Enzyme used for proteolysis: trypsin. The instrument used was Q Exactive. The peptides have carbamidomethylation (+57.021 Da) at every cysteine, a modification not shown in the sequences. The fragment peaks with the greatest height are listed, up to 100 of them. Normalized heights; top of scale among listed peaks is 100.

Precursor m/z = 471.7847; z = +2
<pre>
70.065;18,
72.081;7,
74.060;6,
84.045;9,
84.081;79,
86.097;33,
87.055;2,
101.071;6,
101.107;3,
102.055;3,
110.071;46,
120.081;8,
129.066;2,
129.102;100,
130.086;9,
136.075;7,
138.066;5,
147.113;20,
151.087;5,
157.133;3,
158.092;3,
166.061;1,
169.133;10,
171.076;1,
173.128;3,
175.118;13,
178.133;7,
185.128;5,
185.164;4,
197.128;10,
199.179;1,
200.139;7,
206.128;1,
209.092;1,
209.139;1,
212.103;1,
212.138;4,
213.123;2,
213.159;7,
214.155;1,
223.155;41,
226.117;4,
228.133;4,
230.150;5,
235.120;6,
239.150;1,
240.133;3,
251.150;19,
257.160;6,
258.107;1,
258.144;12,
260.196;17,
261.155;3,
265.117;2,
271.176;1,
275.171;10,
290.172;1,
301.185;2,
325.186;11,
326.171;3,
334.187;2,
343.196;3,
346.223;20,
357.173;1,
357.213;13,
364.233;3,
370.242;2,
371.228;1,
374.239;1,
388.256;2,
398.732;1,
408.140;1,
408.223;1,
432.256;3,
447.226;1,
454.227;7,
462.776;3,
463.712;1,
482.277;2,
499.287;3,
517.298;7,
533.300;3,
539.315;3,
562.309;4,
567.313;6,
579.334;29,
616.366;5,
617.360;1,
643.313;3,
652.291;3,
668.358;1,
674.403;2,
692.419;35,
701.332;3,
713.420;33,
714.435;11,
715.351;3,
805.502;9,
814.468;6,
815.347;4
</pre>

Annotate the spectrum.
110.071 immonium H, 223.155 a_2, 692.419 y_6, 86.097 immonium L/I, 579.334 y_5, 346.223 b_3-H2O, 251.150 b_2, 70.065 immonium P, 175.118 y_1, 805.502 y_7, 72.081 immonium V, 562.309 y_5-NH3, 364.233 b_3, 462.776 p-H2O++, 158.092 y_1-NH3, 334.187 internal PHV, 482.277 y_4, 290.172 y_5++

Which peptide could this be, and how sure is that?
HILPHVAR (confidence 95%)